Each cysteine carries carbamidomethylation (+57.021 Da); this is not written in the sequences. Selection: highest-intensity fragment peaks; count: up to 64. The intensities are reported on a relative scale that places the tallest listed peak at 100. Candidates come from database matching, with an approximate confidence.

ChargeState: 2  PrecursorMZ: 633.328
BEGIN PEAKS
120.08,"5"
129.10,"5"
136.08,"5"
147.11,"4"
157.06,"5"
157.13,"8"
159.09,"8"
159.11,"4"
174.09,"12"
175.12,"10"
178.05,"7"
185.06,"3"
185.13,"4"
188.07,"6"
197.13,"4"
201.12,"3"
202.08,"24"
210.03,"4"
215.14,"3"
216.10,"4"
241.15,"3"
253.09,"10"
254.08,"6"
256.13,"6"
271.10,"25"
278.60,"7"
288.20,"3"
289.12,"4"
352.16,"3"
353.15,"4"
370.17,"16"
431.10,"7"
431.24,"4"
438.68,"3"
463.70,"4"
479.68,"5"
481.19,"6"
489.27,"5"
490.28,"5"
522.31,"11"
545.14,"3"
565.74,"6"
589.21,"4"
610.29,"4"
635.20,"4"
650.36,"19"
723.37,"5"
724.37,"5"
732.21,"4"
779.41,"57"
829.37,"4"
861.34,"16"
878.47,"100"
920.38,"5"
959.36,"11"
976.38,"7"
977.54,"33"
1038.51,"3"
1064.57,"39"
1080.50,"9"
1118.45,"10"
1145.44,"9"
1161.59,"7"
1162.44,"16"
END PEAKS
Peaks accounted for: y1 175.12, y2 288.20, y4 522.31, y5 650.36, y6 779.41, y7 878.47, y8 977.54, y8^2+ 489.27, y9 1064.57, b2 202.08, b3 289.12, b2-17 185.06, b3-18 271.10, b4-18 370.17, a2 174.09, int QS 216.10, F immonium 120.08
Best hit: NSSVVEQSFLR
Chance of being right: 0.99
Calculated monoisotopic mass: 1264.6412 Da
Share of listed intensity explained: 57%
Cleavages seen: 8 of 10
Source protein: Origin recognition complex subunit 1 (Orc1, Q9Z1N2)
Residues: 748-758
Neutral mass: 1264.641 Da

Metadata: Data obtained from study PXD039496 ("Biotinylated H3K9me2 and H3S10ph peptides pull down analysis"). The specimen is from Mus musculus. Mouse spermatogonial stem cells were differentiated in vitro for 48 h by co-culture with testicular somatic cells, and lysates were used for pull-down with biotinylated histone H3 peptides. Unmodified H3, H3K9me2 and H3S10ph peptide baits (three replicates each) were compared to identify modification-specific binding proteins. Sample conditions: strain: EGFP-SSC cell line; material: spermatogonial stem cell lysate; treatment: H3S10ph peptide bait; time: 48 h differentiation co-culture; extract: biotin-streptavidin peptide pull-down, on-bead digest. Cleaved with trypsin. For these measurements the instrument was Orbitrap Fusion Lumos. Fragments with a clear isotope pattern were recalculated as singly charged ions.